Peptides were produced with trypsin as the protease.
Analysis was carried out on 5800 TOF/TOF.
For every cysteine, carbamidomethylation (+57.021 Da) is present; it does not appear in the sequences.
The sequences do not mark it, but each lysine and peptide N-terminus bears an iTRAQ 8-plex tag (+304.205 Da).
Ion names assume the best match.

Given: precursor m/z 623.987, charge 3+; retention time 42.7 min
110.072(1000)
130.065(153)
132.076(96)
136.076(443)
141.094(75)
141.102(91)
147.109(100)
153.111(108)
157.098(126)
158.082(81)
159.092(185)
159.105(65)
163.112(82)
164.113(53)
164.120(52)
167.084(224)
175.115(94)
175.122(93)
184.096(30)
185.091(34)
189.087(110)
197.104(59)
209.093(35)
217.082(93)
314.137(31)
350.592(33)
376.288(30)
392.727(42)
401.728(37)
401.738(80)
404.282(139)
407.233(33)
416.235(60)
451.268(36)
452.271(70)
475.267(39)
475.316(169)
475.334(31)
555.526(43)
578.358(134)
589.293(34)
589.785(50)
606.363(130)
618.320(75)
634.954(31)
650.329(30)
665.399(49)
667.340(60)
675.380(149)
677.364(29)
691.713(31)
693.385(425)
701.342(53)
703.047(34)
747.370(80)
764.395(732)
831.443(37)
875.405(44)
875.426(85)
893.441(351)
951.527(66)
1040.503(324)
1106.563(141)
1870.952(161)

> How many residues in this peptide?
Number of residues: 13.

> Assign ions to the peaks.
[(175.122, "y1+ +R"), (451.268, "y3+ +YI"), (667.340, "y5+ +SE"), (764.395, "y6+ +P"), (893.441, "y7+ +E"), (1040.503, "y8+ +F"), (589.293, "y9++ +H"), (404.282, "b1+ +V"), (475.316, "b2+ +A"), (606.363, "b3+ +M"), (693.385, "b4+ +S"), (1106.563, "b7+ +HFE"), (747.370, "y6-NH3+"), (875.426, "y7-H2O+"), (675.380, "b4-H2O+"), (701.342, "b10-H2O++"), (376.288, "a1+"), (578.358, "a3+"), (665.399, "a4+"), (618.320, "p-NH3+++"), (157.098, "PS-CO internal"), (167.084, "PS-H2O internal"), (185.091, "PS internal"), (189.087, "SE-CO internal"), (217.082, "SE internal"), (314.137, "EPS internal"), (110.072, "immonium H"), (136.076, "immonium Y")]

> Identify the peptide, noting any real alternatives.
VAMSHFEPSEYIR
Estimated probability: 0.99